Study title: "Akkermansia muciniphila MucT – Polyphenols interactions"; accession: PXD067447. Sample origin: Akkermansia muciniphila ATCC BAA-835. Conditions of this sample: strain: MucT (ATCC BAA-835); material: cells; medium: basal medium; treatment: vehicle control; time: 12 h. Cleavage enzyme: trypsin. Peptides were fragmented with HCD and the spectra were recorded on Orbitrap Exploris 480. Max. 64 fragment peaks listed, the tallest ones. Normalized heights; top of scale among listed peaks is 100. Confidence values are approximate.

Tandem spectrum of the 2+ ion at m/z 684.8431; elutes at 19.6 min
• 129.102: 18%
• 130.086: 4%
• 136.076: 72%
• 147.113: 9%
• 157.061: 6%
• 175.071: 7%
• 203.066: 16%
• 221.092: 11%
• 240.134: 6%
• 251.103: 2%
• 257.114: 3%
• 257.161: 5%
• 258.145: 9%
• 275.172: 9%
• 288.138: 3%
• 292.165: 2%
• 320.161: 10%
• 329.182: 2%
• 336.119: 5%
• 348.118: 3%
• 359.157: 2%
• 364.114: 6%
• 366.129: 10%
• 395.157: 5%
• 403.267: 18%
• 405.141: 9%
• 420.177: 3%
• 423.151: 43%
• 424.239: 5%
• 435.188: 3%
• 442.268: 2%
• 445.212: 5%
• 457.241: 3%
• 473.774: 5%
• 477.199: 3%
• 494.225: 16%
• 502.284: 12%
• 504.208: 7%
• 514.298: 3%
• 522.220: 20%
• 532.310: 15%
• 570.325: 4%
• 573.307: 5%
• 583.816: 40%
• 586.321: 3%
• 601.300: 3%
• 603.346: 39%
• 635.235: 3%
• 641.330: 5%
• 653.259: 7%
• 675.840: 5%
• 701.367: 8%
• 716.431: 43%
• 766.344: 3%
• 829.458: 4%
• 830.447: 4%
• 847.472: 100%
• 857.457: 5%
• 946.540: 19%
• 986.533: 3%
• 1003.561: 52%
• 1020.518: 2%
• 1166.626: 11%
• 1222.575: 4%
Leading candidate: SDYGVMLAEKQK
Confidence: very high, 99%
Modified residues: none | Formula: C59H97N15O20S | Calculated monoisotopic mass: 1367.6755 Da | Mass error: -2.8 ppm | Bonds covered: 11 of 11 | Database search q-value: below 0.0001 | Taxon: Akkermansia muciniphila | Residues the ladder does not order: none
Identified fragments: y7 847.472; imm(Y) 136.076; y9 1003.561; b4 423.151; y6 716.431; y10 2+ 583.816; y5 603.346; b5 522.220; y8 946.540; y1-H2O 129.102; y3 403.267; a5 494.225; b2 203.066; y4 532.310; y9 2+ 502.284; y10 1166.626; int(YG) 221.092; int(YGV) 320.161; b3 366.129; b4-H2O 405.141; y1 147.113; y2 275.172; y2-NH3 258.145; a2 175.071; b6 653.259; b5-H2O 504.208; y8 2+ 473.774; int(DYG) 336.119; int(MLAE) 445.212; y7 2+ 424.239; y2-H2O 257.161; precursor-H2O 2+ 675.840; y11 2+ 641.330; a4 395.157; y7-NH3 830.447; y1-NH3 130.086; b11 1222.575; y7-H2O 829.458; b7 766.344; int(AEKQ) 457.241; int(GVM) 288.138; b3-H2O 348.118; int(DYGV) 435.188; y4-H2O 514.298; y5-NH3 586.321; y9-NH3 986.533; int(AEK) 329.182; int(LAEK) 442.268